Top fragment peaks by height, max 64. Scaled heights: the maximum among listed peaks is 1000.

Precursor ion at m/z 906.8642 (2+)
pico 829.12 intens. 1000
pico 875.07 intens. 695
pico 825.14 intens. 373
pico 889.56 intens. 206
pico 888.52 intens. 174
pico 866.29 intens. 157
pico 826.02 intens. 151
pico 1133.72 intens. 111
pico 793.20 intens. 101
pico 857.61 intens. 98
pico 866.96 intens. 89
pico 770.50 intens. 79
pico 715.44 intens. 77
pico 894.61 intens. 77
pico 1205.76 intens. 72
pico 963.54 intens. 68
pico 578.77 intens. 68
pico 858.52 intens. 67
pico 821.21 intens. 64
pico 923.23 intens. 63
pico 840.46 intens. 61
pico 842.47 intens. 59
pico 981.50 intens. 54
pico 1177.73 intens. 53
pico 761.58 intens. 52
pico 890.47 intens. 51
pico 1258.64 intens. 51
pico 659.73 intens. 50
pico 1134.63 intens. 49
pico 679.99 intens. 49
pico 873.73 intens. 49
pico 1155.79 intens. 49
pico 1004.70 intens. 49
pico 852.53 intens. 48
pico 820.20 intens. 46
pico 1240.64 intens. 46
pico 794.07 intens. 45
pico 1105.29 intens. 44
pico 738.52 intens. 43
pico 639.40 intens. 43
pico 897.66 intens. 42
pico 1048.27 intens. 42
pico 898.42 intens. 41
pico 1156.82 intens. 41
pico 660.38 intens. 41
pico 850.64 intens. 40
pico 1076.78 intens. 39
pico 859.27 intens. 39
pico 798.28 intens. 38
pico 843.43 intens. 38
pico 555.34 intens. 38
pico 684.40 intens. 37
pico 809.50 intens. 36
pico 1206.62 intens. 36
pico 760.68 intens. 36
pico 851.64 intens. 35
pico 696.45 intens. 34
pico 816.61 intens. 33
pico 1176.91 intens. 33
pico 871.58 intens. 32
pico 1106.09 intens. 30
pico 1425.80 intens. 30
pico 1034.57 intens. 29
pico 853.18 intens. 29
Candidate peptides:
* C[Propionamide]VNGQC[Carbamidomethyl]VC[Carbamidomethyl]HEGFM[Oxidation]GK (low)
Ions assigned:
684.40 y6
981.50 y8
1258.64 b10

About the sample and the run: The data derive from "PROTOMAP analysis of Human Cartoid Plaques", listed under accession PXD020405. The analysed material came from Homo sapiens. Sample details: material: carotid atherosclerotic plaque tissue; clinical group: carotid atherosclerosis; method: SDS-PAGE in-gel tryptic digest, label-free LC-MS/MS; fraction: gel band 2. Proteins were proteolysed with trypsin. Precursors were fragmented using CID. Fragment m/z values are accurate only to about 0.5.